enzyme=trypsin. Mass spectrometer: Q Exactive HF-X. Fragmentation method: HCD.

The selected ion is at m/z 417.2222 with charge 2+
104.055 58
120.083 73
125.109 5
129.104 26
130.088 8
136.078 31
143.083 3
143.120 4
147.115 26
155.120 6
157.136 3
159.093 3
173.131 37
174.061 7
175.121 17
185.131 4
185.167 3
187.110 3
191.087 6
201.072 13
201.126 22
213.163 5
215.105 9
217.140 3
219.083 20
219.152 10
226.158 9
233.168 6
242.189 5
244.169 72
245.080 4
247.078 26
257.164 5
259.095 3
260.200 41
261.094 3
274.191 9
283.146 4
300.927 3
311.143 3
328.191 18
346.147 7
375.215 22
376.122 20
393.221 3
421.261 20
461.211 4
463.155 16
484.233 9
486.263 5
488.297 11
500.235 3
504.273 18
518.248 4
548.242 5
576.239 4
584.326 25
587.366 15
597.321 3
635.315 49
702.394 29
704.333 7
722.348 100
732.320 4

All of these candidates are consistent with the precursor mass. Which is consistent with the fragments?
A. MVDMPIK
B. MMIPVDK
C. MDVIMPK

MDVIMPK, labeled C. The matched b and y ions number 5 for A, 2 for B and 7 for C.

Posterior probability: 99%
Annotation: 104.055 imm(M), 129.104 y1-18, 130.088 y1-17, 147.115 y1, 219.083 a2, 226.158 y2-18, 244.169 y2, 247.078 b2, 328.191 int(DVI), 346.147 b3, 375.215 y3, 488.297 y4, 587.366 y5, 702.394 y6
Further peaks fit a co-eluting peptide: AKGC(cam)TFYFVR (3+, m/z 416.88): 175.121 y1, 257.164 b3, 274.191 y2, 421.261 y3, 518.248 b5, 584.326 y4